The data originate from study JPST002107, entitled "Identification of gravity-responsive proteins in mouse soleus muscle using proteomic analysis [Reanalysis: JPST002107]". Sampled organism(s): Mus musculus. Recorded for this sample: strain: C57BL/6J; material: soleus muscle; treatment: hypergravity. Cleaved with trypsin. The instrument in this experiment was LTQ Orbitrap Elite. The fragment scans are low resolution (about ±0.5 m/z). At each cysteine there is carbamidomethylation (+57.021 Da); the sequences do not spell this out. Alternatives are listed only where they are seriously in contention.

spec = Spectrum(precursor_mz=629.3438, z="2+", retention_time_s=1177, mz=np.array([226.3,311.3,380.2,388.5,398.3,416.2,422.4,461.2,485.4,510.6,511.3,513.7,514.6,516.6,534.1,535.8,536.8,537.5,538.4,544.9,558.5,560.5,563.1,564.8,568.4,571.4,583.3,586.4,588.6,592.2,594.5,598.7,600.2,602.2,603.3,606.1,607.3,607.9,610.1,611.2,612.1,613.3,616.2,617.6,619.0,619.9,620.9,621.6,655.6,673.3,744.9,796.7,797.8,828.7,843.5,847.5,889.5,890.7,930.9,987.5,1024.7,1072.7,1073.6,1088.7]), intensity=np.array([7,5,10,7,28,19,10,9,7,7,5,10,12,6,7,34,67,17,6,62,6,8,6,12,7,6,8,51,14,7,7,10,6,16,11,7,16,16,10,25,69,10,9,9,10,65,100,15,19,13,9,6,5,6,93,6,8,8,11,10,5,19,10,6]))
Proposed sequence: not identified
Observed mass: 1256.673 Da